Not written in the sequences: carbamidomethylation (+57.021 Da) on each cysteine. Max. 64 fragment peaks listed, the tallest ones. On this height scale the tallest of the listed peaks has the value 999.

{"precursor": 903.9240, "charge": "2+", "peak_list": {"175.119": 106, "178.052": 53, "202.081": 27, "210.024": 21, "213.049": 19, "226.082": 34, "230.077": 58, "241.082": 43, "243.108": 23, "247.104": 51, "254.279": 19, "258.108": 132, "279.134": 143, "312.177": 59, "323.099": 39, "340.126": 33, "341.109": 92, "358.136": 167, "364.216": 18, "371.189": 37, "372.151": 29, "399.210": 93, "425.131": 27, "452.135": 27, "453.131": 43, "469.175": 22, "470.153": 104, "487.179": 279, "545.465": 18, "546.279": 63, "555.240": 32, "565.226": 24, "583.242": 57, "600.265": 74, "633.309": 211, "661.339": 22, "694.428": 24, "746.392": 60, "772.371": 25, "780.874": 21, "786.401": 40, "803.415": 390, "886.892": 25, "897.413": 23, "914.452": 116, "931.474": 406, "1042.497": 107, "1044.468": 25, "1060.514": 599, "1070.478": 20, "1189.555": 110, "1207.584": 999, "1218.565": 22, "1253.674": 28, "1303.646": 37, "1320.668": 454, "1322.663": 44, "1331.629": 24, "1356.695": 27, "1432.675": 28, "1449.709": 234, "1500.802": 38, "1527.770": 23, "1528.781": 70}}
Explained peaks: 175.119 is y1, 202.081 is a2, 213.049 is b2-NH3, 230.077 is b2, 243.108 is internal NQ, 258.108 is internal QE, 312.177 is y2, 340.126 is b3-H2O, 341.109 is b3-NH3, 358.136 is b3, 371.189 is internal QEL, 372.151 is internal NQE, 399.210 is y3, 470.153 is b4-NH3, 487.179 is b4, 546.279 is y4, 600.265 is b5, 633.309 is y5, 746.392 is y6, 780.874 is y13-NH3^2+, 803.415 is y7, 914.452 is y8-NH3, 931.474 is y8, 1042.497 is y9-H2O, 1060.514 is y9, 1207.584 is y10, 1303.646 is y11-NH3, 1320.668 is y11, 1432.675 is y12-NH3, 1449.709 is y12
Proposed peptide: DNQELFEQGLSFSHR
Match probability: 99%
Could also be: none
Elemental formula: C78H115N23O27; Theoretical neutral mass: 1805.8333 Da; Mass error: +0.1 ppm; Share of listed intensity explained: 80%; Bond coverage: 13 of 14; Protein's organism: Mus musculus; Measured neutral mass: 1805.833 Da; Residues whose order the peaks leave open: D1-N2

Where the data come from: Material from Mus musculus was analysed. Recorded for this sample: strain: EGFP-SSC cell line; material: spermatogonial stem cell lysate; time: 48 h differentiation co-culture; extract: biotin-streptavidin peptide pull-down, on-bead digest. Digested with trypsin. For these measurements the instrument was Orbitrap Fusion Lumos. Fragments with a clear isotope pattern were recalculated as singly charged ions.